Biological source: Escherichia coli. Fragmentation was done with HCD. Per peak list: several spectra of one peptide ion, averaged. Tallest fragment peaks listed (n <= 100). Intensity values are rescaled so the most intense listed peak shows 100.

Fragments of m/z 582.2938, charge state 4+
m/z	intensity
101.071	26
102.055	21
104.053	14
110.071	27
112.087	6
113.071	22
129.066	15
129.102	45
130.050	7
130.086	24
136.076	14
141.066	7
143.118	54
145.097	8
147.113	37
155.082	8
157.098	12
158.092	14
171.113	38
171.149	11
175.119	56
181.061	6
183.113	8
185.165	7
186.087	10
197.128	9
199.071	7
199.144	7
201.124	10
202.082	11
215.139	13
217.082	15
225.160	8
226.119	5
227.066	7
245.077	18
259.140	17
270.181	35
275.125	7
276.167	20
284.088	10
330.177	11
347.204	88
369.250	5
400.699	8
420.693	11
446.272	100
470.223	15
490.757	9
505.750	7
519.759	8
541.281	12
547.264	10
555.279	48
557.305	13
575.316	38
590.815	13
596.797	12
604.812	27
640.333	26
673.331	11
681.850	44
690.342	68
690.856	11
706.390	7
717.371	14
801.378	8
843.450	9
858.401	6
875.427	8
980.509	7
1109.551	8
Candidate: GLVVEAHHHEVATAGQN[Deamidated]EVATR
Confidence: firm
Calculated monoisotopic mass: 2325.1462 Da | Cleavages seen: 17 of 21 | Species: Escherichia coli
Fragment assignments: imm Q at 101.071, imm E at 102.055, imm H at 110.071, imm R-17 at 112.087, internal AG at 129.066, a_2 at 143.118, y_1-17 at 158.092, b_2 at 171.113, internal VV-28 at 171.149, y_1 at 175.119, internal GQ at 186.087, internal VV at 199.144, internal N[Deamidated]E-28 at 217.082, internal N[Deamidated]E-18 at 227.066, internal N[Deamidated]E at 245.077, y_2-17 at 259.140, b_3 at 270.181, internal HH at 275.125, y_2 at 276.167, y_3-17 at 330.177, y_3 at 347.204, b_4 at 369.250, y_7-18^2 at 400.699, y_4 at 446.272, b_9^2 at 490.757, b_10^2 at 555.279, y_5-18 at 557.305, y_5 at 575.316, b_11^2 at 604.812, b_12^2 at 640.333, b_13-18^2 at 681.850, y_6 at 690.342, b_13^2 at 690.856, b_7 at 706.390, b_14-18^2 at 717.371, y_7-17 at 801.378, b_8 at 843.450, y_8-17 at 858.401, y_8 at 875.427, b_9 at 980.509, b_10 at 1109.551